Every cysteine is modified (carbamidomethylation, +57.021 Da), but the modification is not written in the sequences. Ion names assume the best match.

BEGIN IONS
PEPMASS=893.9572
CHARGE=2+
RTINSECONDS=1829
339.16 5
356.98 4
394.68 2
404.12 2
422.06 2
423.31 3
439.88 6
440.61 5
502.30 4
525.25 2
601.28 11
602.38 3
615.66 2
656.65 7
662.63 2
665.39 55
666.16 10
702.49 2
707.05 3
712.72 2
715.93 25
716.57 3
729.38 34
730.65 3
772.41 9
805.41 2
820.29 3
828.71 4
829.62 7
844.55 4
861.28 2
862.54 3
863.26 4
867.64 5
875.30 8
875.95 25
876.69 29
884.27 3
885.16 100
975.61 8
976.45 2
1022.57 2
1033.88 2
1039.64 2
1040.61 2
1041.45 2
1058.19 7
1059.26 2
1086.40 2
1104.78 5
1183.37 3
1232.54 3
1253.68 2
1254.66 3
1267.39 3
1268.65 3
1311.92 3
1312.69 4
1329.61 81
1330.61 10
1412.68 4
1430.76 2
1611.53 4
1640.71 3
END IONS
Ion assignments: {"502.30": "y4", "729.38": "y6 +NI", "844.55": "y7 +D", "975.61": "y8 +M", "1232.54": "y10 +QE", "1329.61": "y11 +P", "1430.76": "y12 +T", "715.93": "y12^2", "772.41": "y13^2 +L", "356.98": "b3 +ENL", "1058.19": "b9", "1086.40": "y9-18", "1312.69": "y11-17", "1412.68": "y12-18", "339.16": "b3-18", "1267.39": "b11-18", "665.39": "y11^2 or b6-18", "885.16": "precursor-18^2", "976.45": "y8 M+1", "1059.26": "b9 M+1", "1330.61": "y11 M+1"}
Putative peptide: ENLTPQEMDNILNKK
Conf.: high
Chemical formula: C75H127N21O27S | Share of listed intensity explained: 65% | Bonds covered: 8 of 14 | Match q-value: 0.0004 | Neutral mass: 1785.900 Da

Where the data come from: Organisms in this study: Acetobacterium wieringae and Anaerotignum neopropionicum DSM 3847. Experimental condition: strain: Acetobacterium wieringae strain JM + Anaerotignum neopropionicum DSM 3847; material: cell pellet; treatment: carbon monoxide with 20 mM acetate; medium: basal medium with 1 mM formate, 0.1 g/L yeast extract, 20 mM acetate, CO/N2/CO2 (50:30:20) headspace; time: day 15; extract: SDS lysate, in-gel trypsin digest; fraction: gel slice 1. Protease: trypsin. Tandem mass spectra were obtained on LTQ Orbitrap by means of CID fragmentation. Low-resolution MS/MS; allow 0.5 m/z on fragment masses.